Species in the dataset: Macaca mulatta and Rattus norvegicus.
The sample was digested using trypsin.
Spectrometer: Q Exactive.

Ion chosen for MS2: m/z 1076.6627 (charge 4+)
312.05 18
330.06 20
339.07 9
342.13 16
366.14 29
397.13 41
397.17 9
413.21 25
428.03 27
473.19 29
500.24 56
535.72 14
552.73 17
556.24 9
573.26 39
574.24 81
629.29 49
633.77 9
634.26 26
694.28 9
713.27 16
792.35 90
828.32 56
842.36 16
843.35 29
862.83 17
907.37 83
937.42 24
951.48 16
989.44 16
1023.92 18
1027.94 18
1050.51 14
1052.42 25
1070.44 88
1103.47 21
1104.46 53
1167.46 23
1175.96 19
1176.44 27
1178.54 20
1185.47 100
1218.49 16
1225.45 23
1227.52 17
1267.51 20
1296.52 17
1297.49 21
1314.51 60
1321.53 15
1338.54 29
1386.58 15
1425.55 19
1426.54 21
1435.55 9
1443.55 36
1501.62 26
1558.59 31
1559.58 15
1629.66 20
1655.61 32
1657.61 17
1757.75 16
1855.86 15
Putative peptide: DN(+0.98)GGKTPGDFNYAY(+79.97)QKPES(+79.97)TTESPDEEDYDYESHEK (moderate, 65%); alternatively DNGGKTPGDFN(+0.98)YAY(+79.97)QKPES(+79.97)TTESPDEEDYDYESHEK (very weak, 15%)
Measured neutral mass: 4302.622 Da
Peak annotations, taking the likeliest candidate: 342.13 -> int(PDE), 413.21 -> y3, 473.19 -> b5, 500.24 -> y4, 535.72 -> y8^2+, 552.73 -> b11^2+, 556.24 -> b6-18, 574.24 -> b6, 629.29 -> y5, 634.26 -> b12^2+, 694.28 -> int(PGDFNY), 713.27 -> y11-18^2+, 792.35 -> y6, 828.32 -> y13^2+, 843.35 -> b9, 862.83 -> y14-18^2+, 907.37 -> y7, 1052.42 -> y8-18, 1070.44 -> y8, 1104.46 -> b11, 1167.46 -> y9-18, 1185.47 -> y9, 1267.51 -> b12, 1297.49 -> y10-17, 1314.51 -> y10, 1321.53 -> b13-17, 1338.54 -> b13, 1425.55 -> y11-18, 1426.54 -> y11-18 isotope, 1443.55 -> y11, 1558.59 -> y12, 1655.61 -> y13, 1657.61 -> y26^2+